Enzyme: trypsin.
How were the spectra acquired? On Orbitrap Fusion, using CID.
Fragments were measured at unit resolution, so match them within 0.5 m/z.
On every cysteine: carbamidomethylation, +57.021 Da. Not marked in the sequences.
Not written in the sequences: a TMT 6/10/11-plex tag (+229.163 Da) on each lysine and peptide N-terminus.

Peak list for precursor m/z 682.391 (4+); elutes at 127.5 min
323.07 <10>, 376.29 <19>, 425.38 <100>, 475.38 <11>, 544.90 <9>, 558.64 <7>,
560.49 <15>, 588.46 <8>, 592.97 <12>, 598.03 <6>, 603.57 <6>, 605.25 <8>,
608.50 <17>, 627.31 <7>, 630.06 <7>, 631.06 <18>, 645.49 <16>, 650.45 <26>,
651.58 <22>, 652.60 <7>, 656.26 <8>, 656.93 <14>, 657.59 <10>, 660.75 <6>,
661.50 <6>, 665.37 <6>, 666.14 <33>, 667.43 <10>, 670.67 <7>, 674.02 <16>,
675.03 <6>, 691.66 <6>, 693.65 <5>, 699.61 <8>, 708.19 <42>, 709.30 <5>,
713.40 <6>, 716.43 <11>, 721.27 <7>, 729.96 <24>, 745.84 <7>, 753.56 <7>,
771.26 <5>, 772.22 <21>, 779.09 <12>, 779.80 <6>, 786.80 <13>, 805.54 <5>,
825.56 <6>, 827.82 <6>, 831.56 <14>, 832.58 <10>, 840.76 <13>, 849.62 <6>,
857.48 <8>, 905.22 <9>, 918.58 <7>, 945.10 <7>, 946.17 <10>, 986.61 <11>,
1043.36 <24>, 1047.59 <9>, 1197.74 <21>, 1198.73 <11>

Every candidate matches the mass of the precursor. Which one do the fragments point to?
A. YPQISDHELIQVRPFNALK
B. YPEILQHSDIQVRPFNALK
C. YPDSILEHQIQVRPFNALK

Answer: C (YPDSILEHQIQVRPFNALK). A count of matched b and y ions gives 12 for A, 13 for B and 17 for C.

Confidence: 99%
Fragment ions: 376.29 is y1; 560.49 is y3; 592.97 is b8++; 605.25 is b3; 656.93 is b9++; 708.19 is y10++; 713.40 is b10++; 772.22 is y11++; 805.54 is b5; 840.76 is y12++; 905.22 is y13++ or b13++; 1047.59 is b7